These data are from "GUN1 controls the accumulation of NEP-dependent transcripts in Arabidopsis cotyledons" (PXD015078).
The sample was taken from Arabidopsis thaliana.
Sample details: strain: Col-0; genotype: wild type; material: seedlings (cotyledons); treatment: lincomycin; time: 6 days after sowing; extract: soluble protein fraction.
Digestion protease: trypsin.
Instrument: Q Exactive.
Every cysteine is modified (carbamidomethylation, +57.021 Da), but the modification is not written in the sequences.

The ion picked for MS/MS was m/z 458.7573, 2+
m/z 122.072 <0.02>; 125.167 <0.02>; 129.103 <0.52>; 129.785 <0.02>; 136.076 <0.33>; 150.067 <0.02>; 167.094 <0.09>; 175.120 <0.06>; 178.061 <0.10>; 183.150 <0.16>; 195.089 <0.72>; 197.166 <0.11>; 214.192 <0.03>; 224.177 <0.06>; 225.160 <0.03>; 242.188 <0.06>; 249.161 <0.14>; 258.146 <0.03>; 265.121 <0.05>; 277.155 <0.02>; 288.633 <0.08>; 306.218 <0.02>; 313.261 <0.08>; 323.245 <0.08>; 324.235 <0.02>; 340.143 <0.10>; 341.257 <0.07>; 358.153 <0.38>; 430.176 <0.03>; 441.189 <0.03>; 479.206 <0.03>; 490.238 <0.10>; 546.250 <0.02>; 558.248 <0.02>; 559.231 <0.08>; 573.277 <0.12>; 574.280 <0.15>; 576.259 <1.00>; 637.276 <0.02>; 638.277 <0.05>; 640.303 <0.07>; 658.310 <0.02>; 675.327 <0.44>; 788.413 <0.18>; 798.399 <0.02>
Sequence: KIVPSGCR
ID confidence: 99%
Theoretical neutral mass: 915.4960 Da
Precursor error: +4.4 ppm
Intensity explained: 40%
Backbone bonds with an ion: 5 of 7
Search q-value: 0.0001
Observed mass: 915.500 Da
Order taken from the database: S5-C7
Explained peaks: 175.120 y1, 214.192 a2, 224.177 b2-H2O, 225.160 b2-NH3, 242.188 b2, 288.633 y5^2, 313.261 a3, 323.245 b3-H2O, 341.257 b3, 479.206 y4, 558.248 y5-H2O, 559.231 y5-NH3, 576.259 y5, 675.327 y6, 788.413 y7